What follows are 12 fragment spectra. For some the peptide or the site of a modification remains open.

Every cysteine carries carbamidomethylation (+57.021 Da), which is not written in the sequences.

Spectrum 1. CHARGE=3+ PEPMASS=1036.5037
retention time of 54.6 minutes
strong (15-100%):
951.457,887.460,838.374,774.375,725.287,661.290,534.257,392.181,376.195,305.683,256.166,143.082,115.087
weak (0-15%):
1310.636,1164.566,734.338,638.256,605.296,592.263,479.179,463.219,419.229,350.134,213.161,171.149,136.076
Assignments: 376.195 (y3) | 638.256 (y5) | 725.287 (y6) | 838.374 (y7) | 951.457 (y8) | 1164.566 (y10) | 143.082 (b1) | 256.166 (b2) | 419.229 (b3) | 534.257 (b4) | 605.296 (b5) | 734.338 (b6) | 661.290 (y6-CH4SO) | 774.375 (y7-CH4SO) | 887.460 (y8-CH4SO) | 115.087 (a1) | 213.161 (int. VI) | 350.134 (int. YDA) | 392.181 (int. LYD) | 463.219 (int. LYDA) | 479.179 (int. YDAE) | 136.076 (immonium Y)
Match: [Carbamyl]-VLYDAEISQIHQSVTDTNVILSM[Oxidation]DNSR - 0.40

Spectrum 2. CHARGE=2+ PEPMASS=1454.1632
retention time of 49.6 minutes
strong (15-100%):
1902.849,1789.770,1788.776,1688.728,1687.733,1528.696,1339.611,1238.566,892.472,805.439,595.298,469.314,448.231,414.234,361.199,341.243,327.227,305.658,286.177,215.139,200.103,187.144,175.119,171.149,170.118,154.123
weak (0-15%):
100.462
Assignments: 175.119 (y1) | 361.199 (y2) | 448.231 (y3) | 595.298 (y4) | 805.439 (y6) | 892.472 (y7) | 1238.566 (y10) | 1339.611 (y11) | 1687.733 (y14) | 1788.776 (y15) | 215.139 (b2) | 286.177 (b3) | 414.234 (b4) | 187.144 (a2) | 200.103 (int. AQ) | 1688.728 (y14 13C) | 1789.770 (y15 13C)
Match: TIAQIGDSM[Oxidation]ALTCSTTGCESPLFSWR via the M+2 peak - 0.99

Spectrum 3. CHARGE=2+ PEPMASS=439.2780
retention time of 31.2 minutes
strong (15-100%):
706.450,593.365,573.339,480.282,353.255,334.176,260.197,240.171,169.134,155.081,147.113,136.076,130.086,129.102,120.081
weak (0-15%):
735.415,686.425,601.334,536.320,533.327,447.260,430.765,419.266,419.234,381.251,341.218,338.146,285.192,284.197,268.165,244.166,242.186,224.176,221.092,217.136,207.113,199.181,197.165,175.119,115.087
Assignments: 147.113 (y1) | 260.197 (y2) | 480.282 (y4) | 593.365 (y5) | 706.450 (y6) | 285.192 (b2) | 129.102 (y1-H2O) | 130.086 (y1-NH3) | 242.186 (y2-H2O) | 268.165 (b2-NH3) | 381.251 (b3-NH3) | 601.334 (b5-NH3) | 430.765 (precursor-NH3++) | 221.092 (int. GY) | 284.197 (int. ILG) | 334.176 (int. LGY) | 447.260 (int. ILGY) | 136.076 (immonium Y)
Match: [Carbamyl]-KILGYIK - 0.90

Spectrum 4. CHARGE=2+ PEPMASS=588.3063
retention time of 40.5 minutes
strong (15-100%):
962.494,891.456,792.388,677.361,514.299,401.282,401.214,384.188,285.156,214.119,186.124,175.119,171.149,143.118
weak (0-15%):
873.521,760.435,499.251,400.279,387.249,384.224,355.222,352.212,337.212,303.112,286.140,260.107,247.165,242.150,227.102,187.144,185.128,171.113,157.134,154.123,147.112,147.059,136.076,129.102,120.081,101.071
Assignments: 175.119 (y1) | 401.214 (y3) | 514.299 (y4) | 677.361 (y5) | 792.388 (y6) | 891.456 (y7) | 962.494 (y8) | 214.119 (b2) | 285.156 (b3) | 384.224 (b4) | 499.251 (b5) | 384.188 (y3-NH3) | 186.124 (a2) | 143.118 (int. AV-CO) | 157.134 (int. IA-CO) | 171.113 (int. AV) | 185.128 (int. IA) | 227.102 (int. PE) | 286.140 (int. AVD) | 136.076 (immonium Y)
Match: [Carbamyl]-GIAVDYLPER - 0.85

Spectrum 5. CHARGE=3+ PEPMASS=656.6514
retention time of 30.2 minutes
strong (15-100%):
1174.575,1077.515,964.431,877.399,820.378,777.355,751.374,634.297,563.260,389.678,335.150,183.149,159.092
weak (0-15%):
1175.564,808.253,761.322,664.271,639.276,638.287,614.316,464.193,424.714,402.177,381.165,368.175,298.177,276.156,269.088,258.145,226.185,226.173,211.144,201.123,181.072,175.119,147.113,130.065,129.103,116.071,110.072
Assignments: 175.119 (y1) | 335.150 (y2) | 464.193 (y3) | 563.260 (y4) | 634.297 (y5) | 820.378 (y6) | 877.399 (y7) | 964.431 (y8) | 1077.515 (y9) | 1174.575 (y10) | 181.072 (b1) | 402.177 (y6-NH3++) | 664.271 (b5-NH3) | 777.355 (b6-NH3) | 183.149 (int. IP-CO) | 201.123 (int. IS) | 211.144 (int. IP) | 258.145 (int. ISG) | 298.177 (int. PIS) | 110.072 (immonium H) | 159.092 (immonium W)
Match: [Carbamyl]-HKQEDIPISGWAVECR - 0.85

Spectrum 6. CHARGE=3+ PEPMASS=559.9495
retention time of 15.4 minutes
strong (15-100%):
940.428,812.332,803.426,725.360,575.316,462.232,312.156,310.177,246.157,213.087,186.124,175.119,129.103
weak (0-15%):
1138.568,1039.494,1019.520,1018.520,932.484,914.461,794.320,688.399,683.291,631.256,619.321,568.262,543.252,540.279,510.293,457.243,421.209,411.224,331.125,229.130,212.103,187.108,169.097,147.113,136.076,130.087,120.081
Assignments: 147.113 (y1) | 310.177 (y2) | 568.262 (y4) | 683.291 (y5) | 812.332 (y6) | 940.428 (y7) | 1039.494 (y8) | 1138.568 (y9) | 619.321 (y10++) | 725.360 (y12++) | 229.130 (b2) | 540.279 (b5) | 129.103 (y1-H2O) | 130.087 (y1-NH3) | 421.209 (y3-H2O) | 794.320 (y6-H2O) | 212.103 (b2-NH3) | 312.156 (int. PDV) | 411.224 (int. PDVV) | 510.293 (int. PDVVV) | 136.076 (immonium Y)
Match: [Carbamyl]-GKPDVVVKEDEEYK - 0.85

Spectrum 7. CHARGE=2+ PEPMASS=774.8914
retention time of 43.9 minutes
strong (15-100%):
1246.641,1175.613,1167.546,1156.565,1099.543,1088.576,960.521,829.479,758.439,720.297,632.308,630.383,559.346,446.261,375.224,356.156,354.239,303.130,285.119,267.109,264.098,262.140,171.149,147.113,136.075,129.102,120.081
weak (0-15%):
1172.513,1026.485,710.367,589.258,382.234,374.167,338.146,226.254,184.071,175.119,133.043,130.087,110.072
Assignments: 147.113 (y1) | 262.140 (y2) | 375.224 (y3) | 446.261 (y4) | 559.346 (y5) | 630.383 (y6) | 758.439 (y7) | 829.479 (y8) | 960.521 (y9) | 1088.576 (y10) | 1175.613 (y11) | 1246.641 (y12) | 303.130 (b3) | 374.167 (b4) | 589.258 (b6) | 720.297 (b7) | 129.102 (y1-H2O) | 130.087 (y1-NH3) | 184.071 (b2-H2O) | 285.119 (b3-H2O) | 356.156 (b4-H2O)
Match: [Carbamyl]-GTTASQMAQALALDK - 0.85

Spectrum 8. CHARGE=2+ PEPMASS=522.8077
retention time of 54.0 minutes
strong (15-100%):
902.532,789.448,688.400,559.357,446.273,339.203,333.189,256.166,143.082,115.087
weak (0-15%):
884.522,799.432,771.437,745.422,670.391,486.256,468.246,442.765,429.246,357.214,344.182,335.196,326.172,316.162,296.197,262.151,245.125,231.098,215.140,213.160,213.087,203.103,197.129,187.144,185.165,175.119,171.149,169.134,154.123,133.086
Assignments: 175.119 (y1) | 262.151 (y2) | 333.189 (y3) | 446.273 (y4) | 559.357 (y5) | 688.400 (y6) | 789.448 (y7) | 902.532 (y8) | 143.082 (b1) | 256.166 (b2) | 357.214 (b3) | 486.256 (b4) | 245.125 (y2-NH3) | 316.162 (y3-NH3) | 429.246 (y4-NH3) | 670.391 (y6-H2O) | 771.437 (y7-H2O) | 884.522 (y8-H2O) | 442.765 (y8-H2O++) | 339.203 (b3-H2O) | 468.246 (b4-H2O) | 115.087 (a1) | 187.144 (int. LT-CO) | 197.129 (int. LT-H2O) | 203.103 (int. TE-CO) | 213.087 (int. TE-H2O) | 215.140 (int. LT) | 231.098 (int. TE) | 326.172 (int. LTE-H2O) | 344.182 (int. LTE)
Match: [Carbamyl]-VLTEIIASR - 0.90

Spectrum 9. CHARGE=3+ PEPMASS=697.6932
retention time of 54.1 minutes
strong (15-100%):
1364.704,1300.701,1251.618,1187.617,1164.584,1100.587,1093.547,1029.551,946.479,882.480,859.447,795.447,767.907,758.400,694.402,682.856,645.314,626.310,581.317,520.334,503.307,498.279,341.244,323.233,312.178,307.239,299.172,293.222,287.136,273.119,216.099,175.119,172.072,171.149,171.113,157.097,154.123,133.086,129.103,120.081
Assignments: 175.119 (y1) | 312.178 (y2) | 498.279 (y4) | 645.314 (y5) | 758.400 (y6) | 859.447 (y7) | 946.479 (y8) | 1093.547 (y9) | 1164.584 (y10) | 1251.618 (y11) | 626.310 (y11++) | 1364.704 (y12) | 682.856 (y12++) | 767.907 (y14++) | 157.097 (b1) | 581.317 (y5-CH4SO) | 694.402 (y6-CH4SO) | 795.447 (y7-CH4SO) | 882.480 (y8-CH4SO) | 1029.551 (y9-CH4SO) | 1100.587 (y10-CH4SO) | 1187.617 (y11-CH4SO) | 1300.701 (y12-CH4SO) | 129.103 (a1) | 171.113 (int. GI) | 172.072 (int. GN) | 216.099 (int. NT) | 273.119 (int. GNT) | 287.136 (int. TQG) | 299.172 (int. QGI) | 120.081 (immonium F)
Match: [Carbamyl]-LGNTQGIISAFSTIM[Oxidation]SVHR - 0.60

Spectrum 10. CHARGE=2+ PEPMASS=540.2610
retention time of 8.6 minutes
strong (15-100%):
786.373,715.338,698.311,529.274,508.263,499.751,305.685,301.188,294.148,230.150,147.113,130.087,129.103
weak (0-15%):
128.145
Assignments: 147.113 (y1) | 294.148 (y2) | 529.274 (b4) | 715.338 (b6) | 786.373 (b7) | 129.103 (y1-H2O) | 130.087 (y1-NH3) | 230.150 (y2-CH4SO) | 301.188 (y3-CH4SO) | 698.311 (b6-NH3) | 508.263 (precursor-CH4SO++)
Match: [Carbamyl]-RLTDADAM[Oxidation]K - 0.85

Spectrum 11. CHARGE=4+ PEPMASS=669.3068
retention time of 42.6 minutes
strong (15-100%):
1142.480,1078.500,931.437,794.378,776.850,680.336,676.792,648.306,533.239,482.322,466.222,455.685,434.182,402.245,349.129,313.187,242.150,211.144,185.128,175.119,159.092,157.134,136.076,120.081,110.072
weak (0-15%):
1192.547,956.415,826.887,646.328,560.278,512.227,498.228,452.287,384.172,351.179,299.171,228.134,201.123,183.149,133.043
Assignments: 175.119 (y1) | 402.245 (y3) | 680.336 (y5) | 794.378 (y6) | 931.437 (y7) | 466.222 (y7++) | 1078.500 (y8) | 1192.547 (y9) | 676.792 (y10++) | 776.850 (y12++) | 351.179 (b3) | 455.685 (b7++) | 512.227 (b8++) | 201.123 (int. SL) | 228.134 (int. NL) | 110.072 (immonium H) | 120.081 (immonium F) | 133.043 (immonium C(cam)) | 136.076 (immonium Y)
Match: [Carbamyl]-GIHFCHDLVSLCNFHNYDNLR - 0.80

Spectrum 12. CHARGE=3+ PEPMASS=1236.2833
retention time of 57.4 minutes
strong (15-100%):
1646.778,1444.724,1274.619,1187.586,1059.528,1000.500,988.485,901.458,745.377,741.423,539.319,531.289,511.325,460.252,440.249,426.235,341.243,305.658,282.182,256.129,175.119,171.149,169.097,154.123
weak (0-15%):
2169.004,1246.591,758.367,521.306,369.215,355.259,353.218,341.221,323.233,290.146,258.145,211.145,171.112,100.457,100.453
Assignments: 175.119 (y1) | 290.146 (y2) | 460.252 (y4) | 531.289 (y5) | 741.423 (y7) | 901.458 (y8) | 988.485 (y9) | 1059.528 (y10) | 1187.586 (y11) | 1274.619 (y12) | 1444.724 (y14) | 1646.778 (y16) | 171.112 (b2) | 258.145 (b3) | 426.235 (b5) | 539.319 (b6) | 521.306 (b6-H2O) | 511.325 (a6) | 169.097 (int. PA) | 211.145 (int. IP) | 256.129 (int. SPA) | 282.182 (int. PAI) | 369.215 (int. SPAI) | 745.377 (int. PLYEEI)
Match: AVSPAIPSAPLYEEITYSGISDGLSQASCPLAGLDR via the M+1 peak - 0.90

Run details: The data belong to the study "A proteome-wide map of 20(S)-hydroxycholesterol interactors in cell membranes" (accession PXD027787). Sample from Mus musculus. Conditions of this sample: strain: NIH3T3; material: cell lysate; extract: biotinylated 20(S)-hydroxycholesterol probe pulldown. The proteins had been digested by trypsin. Method used for fragmentation: HCD.